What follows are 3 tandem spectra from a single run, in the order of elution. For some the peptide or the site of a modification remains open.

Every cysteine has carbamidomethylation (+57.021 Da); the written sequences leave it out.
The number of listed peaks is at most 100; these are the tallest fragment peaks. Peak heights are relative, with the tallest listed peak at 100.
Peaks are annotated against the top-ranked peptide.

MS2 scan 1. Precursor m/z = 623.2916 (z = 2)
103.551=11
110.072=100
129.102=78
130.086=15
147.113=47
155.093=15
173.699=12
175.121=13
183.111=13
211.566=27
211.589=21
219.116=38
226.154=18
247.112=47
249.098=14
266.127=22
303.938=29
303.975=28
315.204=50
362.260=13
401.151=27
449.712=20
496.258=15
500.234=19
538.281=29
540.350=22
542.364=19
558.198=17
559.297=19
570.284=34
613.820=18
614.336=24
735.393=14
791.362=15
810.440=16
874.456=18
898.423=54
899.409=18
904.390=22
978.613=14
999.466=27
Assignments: no assignments
Possible identities: unidentified

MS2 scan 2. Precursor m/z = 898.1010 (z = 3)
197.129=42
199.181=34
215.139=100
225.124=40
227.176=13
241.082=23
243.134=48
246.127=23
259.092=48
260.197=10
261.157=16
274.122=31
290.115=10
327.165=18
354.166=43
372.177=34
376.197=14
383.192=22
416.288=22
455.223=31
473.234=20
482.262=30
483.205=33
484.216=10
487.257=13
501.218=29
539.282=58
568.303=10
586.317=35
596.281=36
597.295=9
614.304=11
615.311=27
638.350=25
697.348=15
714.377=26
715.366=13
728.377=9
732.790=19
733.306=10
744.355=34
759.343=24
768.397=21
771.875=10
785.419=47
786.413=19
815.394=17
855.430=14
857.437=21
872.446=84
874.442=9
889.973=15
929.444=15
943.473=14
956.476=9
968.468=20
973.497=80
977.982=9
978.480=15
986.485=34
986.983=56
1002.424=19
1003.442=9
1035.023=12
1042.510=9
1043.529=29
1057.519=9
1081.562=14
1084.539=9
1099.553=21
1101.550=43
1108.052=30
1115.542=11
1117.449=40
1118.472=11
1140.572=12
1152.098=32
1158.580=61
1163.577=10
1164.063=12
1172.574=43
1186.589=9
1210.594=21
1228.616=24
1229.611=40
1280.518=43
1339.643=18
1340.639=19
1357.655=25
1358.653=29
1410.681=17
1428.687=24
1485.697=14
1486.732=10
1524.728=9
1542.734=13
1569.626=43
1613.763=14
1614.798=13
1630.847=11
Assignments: no assignments
Possible identities: no reliable match

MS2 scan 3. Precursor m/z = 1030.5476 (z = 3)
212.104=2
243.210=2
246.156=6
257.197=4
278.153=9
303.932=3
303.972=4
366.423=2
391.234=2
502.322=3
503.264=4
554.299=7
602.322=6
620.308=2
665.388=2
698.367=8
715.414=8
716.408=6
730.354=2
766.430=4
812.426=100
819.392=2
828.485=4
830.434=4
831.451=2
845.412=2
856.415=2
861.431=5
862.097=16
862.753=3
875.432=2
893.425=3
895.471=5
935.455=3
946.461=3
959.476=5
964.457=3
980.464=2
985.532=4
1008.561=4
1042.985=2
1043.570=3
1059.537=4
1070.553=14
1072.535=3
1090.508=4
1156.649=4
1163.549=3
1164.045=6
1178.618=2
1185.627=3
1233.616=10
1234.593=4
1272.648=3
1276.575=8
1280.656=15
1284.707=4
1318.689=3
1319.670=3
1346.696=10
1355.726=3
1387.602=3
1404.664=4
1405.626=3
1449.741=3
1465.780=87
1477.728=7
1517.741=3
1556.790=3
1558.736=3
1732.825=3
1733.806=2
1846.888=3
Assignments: no assignments
Possible identities: unidentified

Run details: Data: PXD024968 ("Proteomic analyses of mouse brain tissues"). The analysed material came from Mus musculus. The study examines brain proteome changes in a creatine transporter (Slc6a8) knockout mouse model of creatine transporter deficiency and the effect of intranasal dodecyl creatine ester treatment. Label-free proteomics was done on cortex, hippocampus, cerebellum, brain stem and muscle from wild-type, vehicle-treated knockout and treated knockout mice (8 per group). This run set holds vehicle-treated knockout and wild-type mice. The digest was prepared with trypsin. Note that the data were acquired on Q Exactive HF with HCD fragmentation.